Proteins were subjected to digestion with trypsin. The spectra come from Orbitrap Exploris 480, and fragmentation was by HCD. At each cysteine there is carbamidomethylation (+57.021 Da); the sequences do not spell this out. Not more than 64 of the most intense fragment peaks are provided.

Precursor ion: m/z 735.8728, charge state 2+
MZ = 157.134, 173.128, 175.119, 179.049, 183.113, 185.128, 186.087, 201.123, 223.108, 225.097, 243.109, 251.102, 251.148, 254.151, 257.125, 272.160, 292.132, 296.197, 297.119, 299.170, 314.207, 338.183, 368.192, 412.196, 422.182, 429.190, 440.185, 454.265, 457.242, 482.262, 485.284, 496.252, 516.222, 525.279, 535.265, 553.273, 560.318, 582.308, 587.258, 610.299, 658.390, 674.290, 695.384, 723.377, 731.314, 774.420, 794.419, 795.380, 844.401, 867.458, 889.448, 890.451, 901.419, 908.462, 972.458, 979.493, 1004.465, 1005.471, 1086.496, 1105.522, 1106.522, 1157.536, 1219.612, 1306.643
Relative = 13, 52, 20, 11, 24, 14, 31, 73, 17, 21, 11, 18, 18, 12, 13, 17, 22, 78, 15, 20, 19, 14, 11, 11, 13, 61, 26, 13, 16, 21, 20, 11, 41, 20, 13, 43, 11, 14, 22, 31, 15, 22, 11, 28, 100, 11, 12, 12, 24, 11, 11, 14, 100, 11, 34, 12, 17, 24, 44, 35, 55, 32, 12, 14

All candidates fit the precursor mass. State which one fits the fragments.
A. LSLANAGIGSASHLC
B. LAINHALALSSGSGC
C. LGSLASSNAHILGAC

Answer: A

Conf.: secure
Annotated peaks:
  179.049 y1
  292.132 y2
  429.190 y3
  516.222 y4
  587.258 y5
  674.290 y6
  731.314 y7
  844.401 y8
  901.419 y9
  972.458 y10
  1086.496 y11
  1157.536 y12
  201.123 b2
  314.207 b3
  183.113 b2-18
  296.197 b3-18
  482.262 b5-17
  867.458 b10-17
  173.128 a2
  157.134 internal LA-28
  185.128 internal LA
  186.087 internal AN
  225.097 internal SH
  243.109 internal NAG
  251.148 internal HL
  254.151 internal SLA-18
  257.125 internal ANA
  272.160 internal SLA
  299.170 internal LAN
  338.183 internal SHL